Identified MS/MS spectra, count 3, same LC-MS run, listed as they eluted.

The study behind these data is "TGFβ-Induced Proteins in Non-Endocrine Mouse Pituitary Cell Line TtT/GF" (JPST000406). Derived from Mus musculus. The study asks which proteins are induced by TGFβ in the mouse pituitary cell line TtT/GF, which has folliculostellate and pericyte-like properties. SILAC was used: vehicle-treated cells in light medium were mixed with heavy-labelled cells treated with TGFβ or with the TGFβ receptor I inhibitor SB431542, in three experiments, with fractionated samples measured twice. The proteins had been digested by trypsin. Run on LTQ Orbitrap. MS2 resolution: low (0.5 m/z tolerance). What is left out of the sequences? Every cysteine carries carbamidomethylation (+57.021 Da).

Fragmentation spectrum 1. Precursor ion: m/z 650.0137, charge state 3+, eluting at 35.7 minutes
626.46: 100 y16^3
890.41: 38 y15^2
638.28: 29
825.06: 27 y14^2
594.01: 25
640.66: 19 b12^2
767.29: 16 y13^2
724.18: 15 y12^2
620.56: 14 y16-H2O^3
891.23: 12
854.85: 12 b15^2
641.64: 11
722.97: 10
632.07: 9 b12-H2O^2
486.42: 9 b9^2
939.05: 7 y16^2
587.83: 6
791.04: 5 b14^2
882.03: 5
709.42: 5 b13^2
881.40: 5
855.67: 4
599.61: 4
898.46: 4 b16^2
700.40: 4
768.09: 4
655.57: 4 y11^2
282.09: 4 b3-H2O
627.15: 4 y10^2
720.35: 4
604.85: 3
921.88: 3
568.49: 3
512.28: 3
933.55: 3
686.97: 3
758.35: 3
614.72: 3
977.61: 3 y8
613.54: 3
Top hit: APMDSHGLR[+6.0201]PVLHYQSK[+6.0201]
How sure: almost certain, 99%
Elemental formula: C73[13C]12H134N26O24S
Monoisotopic mass: 1947.0188 Da
Intensity explained: 66%
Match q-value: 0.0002
Precursor neutral mass: 1947.019 Da
Order taken from the database: L8-R9, P10-L12

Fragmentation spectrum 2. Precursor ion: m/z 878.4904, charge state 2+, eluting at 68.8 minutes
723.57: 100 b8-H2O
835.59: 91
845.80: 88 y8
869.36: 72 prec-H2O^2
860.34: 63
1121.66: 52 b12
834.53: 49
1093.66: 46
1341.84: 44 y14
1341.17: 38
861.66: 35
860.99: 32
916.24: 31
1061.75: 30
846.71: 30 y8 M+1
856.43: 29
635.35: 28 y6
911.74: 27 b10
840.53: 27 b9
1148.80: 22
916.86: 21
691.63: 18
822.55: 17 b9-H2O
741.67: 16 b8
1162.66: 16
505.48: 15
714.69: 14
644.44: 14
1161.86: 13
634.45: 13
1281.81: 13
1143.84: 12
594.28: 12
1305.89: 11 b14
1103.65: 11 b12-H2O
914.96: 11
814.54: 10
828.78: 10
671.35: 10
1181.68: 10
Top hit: GPFLPASAVAPIPSPSNK[+6.0201]
How sure: highly likely, 90%
Elemental formula: C75[13C]6H128N20O23
Monoisotopic mass: 1754.9662 Da
Intensity explained: 43%
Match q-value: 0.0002
Precursor neutral mass: 1754.966 Da
Order taken from the database: G1-L4, P5-A8, P11-I12, P13-S14, P15-K18

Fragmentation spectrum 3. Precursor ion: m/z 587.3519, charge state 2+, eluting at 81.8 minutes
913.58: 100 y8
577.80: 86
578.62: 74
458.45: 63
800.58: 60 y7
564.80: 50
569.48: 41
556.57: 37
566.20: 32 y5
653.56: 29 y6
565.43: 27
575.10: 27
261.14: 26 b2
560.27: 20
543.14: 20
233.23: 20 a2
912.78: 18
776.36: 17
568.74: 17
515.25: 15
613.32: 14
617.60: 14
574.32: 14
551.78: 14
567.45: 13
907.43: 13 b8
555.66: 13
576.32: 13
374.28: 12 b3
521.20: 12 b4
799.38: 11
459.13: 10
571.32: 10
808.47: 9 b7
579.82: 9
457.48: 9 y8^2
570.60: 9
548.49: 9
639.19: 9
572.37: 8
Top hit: FLLFSSLVNK[+6.0201]
How sure: almost certain, 99%
Elemental formula: C51[13C]6H90N12O14
Monoisotopic mass: 1172.6901 Da
Intensity explained: 32%
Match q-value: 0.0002
Precursor neutral mass: 1172.689 Da
Order taken from the database: F1-L2, S6-L7, N9-K10